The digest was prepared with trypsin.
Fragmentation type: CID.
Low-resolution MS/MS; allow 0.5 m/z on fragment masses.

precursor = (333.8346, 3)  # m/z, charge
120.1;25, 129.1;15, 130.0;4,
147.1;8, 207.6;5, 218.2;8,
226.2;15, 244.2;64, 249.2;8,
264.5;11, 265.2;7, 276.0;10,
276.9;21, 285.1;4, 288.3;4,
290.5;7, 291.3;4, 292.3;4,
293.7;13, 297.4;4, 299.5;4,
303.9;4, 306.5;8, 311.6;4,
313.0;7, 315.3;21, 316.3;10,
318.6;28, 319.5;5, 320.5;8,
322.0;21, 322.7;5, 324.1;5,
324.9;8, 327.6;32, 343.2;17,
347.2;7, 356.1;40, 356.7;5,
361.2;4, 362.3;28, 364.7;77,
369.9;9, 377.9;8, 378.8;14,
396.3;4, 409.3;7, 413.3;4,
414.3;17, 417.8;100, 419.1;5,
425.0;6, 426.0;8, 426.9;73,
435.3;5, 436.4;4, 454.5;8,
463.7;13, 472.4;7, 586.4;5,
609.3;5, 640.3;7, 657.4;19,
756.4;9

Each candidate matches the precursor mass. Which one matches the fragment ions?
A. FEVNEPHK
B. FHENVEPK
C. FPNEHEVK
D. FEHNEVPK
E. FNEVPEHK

(D)
In terms of matched b and y ions, the counts are 5 for A, 12 for B, 4 for C, 15 for D and 5 for E.

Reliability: 99%
Peak annotations: immonium F 120.1 | y1-H2O 129.1 | y1 147.1 | b3²⁺ 207.6 | y2-H2O 226.2 | y2 244.2 | a2 249.2 | b4²⁺ 264.5 | y5²⁺ 293.7 | y3 343.2 | y6²⁺ 362.3 | b6-H2O²⁺ 369.9 | b6²⁺ 378.8 | b3 414.3 | y7-H2O²⁺ 417.8 | y7²⁺ 426.9 | y4 472.4 | y5 586.4 | b5 657.4 | b6 756.4